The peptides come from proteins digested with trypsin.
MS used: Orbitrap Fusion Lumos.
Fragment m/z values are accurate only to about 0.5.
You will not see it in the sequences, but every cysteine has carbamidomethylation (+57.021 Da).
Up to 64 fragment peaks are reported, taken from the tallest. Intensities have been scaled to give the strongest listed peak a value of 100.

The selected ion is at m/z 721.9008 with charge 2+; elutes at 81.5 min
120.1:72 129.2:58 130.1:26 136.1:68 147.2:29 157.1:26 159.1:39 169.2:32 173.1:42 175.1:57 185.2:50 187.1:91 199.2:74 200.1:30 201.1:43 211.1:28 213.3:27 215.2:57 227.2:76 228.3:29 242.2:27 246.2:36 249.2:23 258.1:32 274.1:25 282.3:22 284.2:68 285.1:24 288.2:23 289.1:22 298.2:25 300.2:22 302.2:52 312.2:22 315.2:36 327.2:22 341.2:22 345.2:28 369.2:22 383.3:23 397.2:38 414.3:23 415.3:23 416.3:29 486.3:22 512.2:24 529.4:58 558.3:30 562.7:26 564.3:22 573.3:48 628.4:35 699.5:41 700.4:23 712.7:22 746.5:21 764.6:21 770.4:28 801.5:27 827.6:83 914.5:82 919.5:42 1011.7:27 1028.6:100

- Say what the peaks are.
  y1 +R at 175.1 | y2 +L at 288.2 | y3 +G at 345.2 | y4 +A at 416.3 | y5 +L at 529.4 | y6 +V at 628.4 | y7 +A at 699.5 | y8 +A at 770.4 | y9 +G at 827.6 | y9++ at 414.3 | y11 +NS at 1028.6 | b2 +DV at 215.2 | b3 +S at 302.2 | b4 +L at 415.3 | y1-H2O at 157.1 | y11-NH3 at 1011.7 | b3-H2O at 284.2 | b4-H2O at 397.2 | b5-NH3 at 512.2 | a2 at 187.1 | a3 at 274.1 | y10 or b10 at 914.5 | y7 M+1 at 700.4

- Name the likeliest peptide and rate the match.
  - DVSLNSGAAVLAGLR	99%

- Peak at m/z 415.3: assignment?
  Ion b4 is the peak at m/z 415.3: the first 4 residues (DVSL), charge 1+.

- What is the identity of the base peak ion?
  Assignment for m/z 1028.6: y11, i.e. the last 11 residues (NSGAAVLAGLR), charge 1+.

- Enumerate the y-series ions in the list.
  y1, y2, y3, y4, y5, y6, y7, y8, y9 and y11.